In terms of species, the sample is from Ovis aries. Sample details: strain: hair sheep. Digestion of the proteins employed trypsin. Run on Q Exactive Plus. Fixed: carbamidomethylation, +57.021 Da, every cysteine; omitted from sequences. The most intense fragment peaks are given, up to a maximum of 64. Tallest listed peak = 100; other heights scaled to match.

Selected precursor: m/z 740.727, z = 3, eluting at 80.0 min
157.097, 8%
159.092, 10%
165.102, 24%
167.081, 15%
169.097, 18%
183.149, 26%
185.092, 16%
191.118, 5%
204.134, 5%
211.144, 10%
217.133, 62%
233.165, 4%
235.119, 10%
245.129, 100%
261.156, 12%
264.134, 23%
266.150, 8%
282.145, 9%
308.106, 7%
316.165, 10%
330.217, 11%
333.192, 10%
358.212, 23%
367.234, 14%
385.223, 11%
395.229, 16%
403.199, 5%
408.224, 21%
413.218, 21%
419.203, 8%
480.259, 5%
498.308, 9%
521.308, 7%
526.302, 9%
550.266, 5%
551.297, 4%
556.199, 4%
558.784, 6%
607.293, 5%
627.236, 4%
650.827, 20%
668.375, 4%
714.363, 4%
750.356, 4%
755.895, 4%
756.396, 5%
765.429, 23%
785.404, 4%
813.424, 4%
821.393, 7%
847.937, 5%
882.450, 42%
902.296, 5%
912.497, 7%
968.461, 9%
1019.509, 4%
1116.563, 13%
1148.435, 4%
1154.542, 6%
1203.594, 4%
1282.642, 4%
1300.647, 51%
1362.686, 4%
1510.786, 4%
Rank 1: PAPFIPSPIPSPHPAYAFWK (99%)
Mods: none
Matched intensity: 45%
Cleavages seen: 15 of 19
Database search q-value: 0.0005
Measured neutral mass: 2219.159 Da
Order taken from the database: P1-A2, P6-S7, P8-I9, W19-K20
Assigned peaks: 333.192 (y2), 480.259 (y3), 551.297 (y4), 714.363 (y5), 785.404 (y6), 882.450 (y7), 1019.509 (y8), 1116.563 (y9), 558.784 (y9^2), 1203.594 (y10), 1300.647 (y11), 650.827 (y11^2), 1510.786 (y13), 755.895 (y13^2), 847.937 (y15^2), 169.097 (b2), 266.150 (b3), 413.218 (b4), 526.302 (b5), 316.165 (y2-NH3), 550.266 (y9-NH3^2), 1282.642 (y11-H2O), 385.223 (a4), 498.308 (a5), 264.134 (internal PSP-H2O), 282.145 (internal PSP), 358.212 (internal PFI), 395.229 (internal IPSP), 403.199 (internal PAYA), 419.203 (internal PSPH), 159.092 (imm(W)), 756.396 (y13^2 isotope)